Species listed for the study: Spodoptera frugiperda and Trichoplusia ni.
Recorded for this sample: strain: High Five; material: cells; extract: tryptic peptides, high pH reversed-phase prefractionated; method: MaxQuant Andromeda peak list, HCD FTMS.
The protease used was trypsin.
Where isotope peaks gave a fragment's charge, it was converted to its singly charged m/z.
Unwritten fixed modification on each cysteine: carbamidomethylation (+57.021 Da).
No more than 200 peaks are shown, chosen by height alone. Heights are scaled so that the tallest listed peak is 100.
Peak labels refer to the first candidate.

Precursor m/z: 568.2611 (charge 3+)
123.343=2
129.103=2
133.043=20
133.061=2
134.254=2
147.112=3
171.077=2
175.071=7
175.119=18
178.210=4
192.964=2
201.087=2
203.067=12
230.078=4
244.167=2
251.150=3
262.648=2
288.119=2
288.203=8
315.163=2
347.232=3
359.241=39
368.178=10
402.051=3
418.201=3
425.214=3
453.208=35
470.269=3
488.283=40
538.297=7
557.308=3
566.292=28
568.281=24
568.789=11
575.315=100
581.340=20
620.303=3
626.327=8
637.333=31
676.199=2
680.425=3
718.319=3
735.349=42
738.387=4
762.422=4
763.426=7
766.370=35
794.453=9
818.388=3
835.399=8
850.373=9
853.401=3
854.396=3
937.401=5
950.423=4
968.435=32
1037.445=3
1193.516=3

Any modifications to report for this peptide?
No reportable modification.

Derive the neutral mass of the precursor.
Applying (m/z − 1.00728) × 3 yields 1701.761 Da.

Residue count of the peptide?
Its length is 15 residues.

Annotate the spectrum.
133.043 imm(C(cam)), 175.071 a2, 175.119 y1, 201.087 int. AE, 203.067 b2, 251.150 int. LH, 288.119 int. AES, 288.203 y2, 359.241 y3, 368.178 y6²⁺, 418.201 b8-H2O²⁺, 425.214 a4, 453.208 b4, 470.269 y4-H2O, 488.283 y4, 538.297 a5, 557.308 y5-H2O, 566.292 b5, 575.315 y5, 637.333 b6, 718.319 y6-NH3, 735.349 y6, 766.370 b7, 835.399 b8-H2O, 850.373 y7, 853.401 b8, 937.401 y8, 950.423 b9-H2O, 968.435 b9

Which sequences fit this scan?
DSLHLAESDCSEAIR (confident, 99%)

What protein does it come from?
RNA polymerase II-associated protein 3 (LOC113502366, A0A7E5WHS3, Trichoplusia ni), residues 165 to 179.

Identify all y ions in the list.
y1, y2, y3, y4, y5, y6, y7 and y8.

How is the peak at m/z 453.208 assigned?
Identity of m/z 453.208: b4 - the first 4 residues (DSLH), charge 1+.

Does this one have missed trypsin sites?
No missed cleavages.